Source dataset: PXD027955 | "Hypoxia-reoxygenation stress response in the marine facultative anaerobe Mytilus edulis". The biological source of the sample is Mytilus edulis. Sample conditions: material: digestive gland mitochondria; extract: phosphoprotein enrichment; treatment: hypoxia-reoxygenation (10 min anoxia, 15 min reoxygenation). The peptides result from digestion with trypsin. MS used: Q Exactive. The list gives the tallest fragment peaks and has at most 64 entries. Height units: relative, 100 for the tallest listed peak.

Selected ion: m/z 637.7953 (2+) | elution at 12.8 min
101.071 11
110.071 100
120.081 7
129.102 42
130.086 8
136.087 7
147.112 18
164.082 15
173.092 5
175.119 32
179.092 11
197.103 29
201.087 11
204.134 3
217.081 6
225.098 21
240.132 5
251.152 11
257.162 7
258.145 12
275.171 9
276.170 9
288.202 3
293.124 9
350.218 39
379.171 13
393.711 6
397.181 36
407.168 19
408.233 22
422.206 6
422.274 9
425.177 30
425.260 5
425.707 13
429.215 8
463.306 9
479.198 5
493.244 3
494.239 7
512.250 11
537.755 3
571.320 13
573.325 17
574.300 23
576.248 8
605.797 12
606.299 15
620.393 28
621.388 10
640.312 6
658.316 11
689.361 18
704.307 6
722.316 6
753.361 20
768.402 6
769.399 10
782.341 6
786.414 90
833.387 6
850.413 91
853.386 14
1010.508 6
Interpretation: AESHPPYAM[+15.9949]QK (99%)
Chemical formula: C55H83N15O18S | Calculated monoisotopic mass: 1273.5761 Da | Intensity explained: 62% | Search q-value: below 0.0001 | From protein: GHITM (MEDL_16602, A0A8S3R597) | Residues: 261-271 | Protein's organism: Mytilus edulis | Order not shown by the fragments: A1-E2, P6-Y7
Fragment annotation:
101.071 11 imm(Q)
110.071 100 imm(H)
120.081 7 ?
129.102 42 y1-18
130.086 8 y1-17
136.087 7 ?
147.112 18 y1
164.082 15 ?
173.092 5 a2
175.119 32 ?
179.092 11 ?
197.103 29 ?
201.087 11 b2
204.134 3 ?
217.081 6 ?
225.098 21 ?
240.132 5 ?
251.152 11 ?
257.162 7 y2-18
258.145 12 y2-17
275.171 9 y2
276.170 9 ?
288.202 3 ?
293.124 9 ?
350.218 39 ?
379.171 13 ?
393.711 6 y7-64^2
397.181 36 a4
407.168 19 b4-18
408.233 22 ?
422.206 6 y3
422.274 9 ?
425.177 30 b4
425.260 5 ?
425.707 13 y7^2
429.215 8 internal PPYA
463.306 9 ?
479.198 5 internal PYAM[+15.9949]
493.244 3 y4
494.239 7 y8^2
512.250 11 ?
537.755 3 y9^2
571.320 13 ?
573.325 17 ?
574.300 23 ?
576.248 8 internal PPYAM[+15.9949]
605.797 12 parent-64^2
606.299 15 parent-64^2 M+1
620.393 28 ?
621.388 10 ?
640.312 6 ?
658.316 11 ?
689.361 18 y6-64
704.307 6 internal PPYAM[+15.9949]Q
722.316 6 ?
753.361 20 y6
768.402 6 ?
769.399 10 ?
782.341 6 b7
786.414 90 y7-64
833.387 6 y7-17
850.413 91 y7
853.386 14 b8
1010.508 6 y9-64